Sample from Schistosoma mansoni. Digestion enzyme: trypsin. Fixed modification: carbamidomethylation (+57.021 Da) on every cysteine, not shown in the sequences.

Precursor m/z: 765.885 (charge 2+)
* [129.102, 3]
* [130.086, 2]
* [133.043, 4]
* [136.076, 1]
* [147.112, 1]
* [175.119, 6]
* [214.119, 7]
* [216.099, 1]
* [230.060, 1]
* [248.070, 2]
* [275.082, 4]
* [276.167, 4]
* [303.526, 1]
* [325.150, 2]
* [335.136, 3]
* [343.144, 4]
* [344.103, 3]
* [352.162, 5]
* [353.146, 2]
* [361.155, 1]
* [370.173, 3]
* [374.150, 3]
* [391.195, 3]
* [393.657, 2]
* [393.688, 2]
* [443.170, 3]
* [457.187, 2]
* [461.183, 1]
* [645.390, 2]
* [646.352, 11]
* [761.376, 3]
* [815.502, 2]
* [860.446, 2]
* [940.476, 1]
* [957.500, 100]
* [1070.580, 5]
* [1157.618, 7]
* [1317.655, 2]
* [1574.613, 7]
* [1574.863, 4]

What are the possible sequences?
#1 VNCSIPVDQLETR (prob. 99%)

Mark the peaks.
C(cam) immonium (133.043), y1 (175.119), b2 (214.119), internal CS-H2O (230.060), internal CS (248.070), internal NC (275.082), y2 (276.167), internal CSI-H2O (343.144), internal CSI (361.155), b3 (374.150), b4-H2O (443.170), b4 (461.183), y5 (646.352), y6 (761.376), y7 (860.446), y8-NH3 (940.476), y8 (957.500), y9 (1070.580), y10 (1157.618), y11 (1317.655)

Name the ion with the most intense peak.
m/z 957.500 is due to y8, that is, the last 8 residues (PVDQLETR), charge 1+.

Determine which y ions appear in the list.
y1, y2, y5, y6, y7, y8, y9, y10 and y11.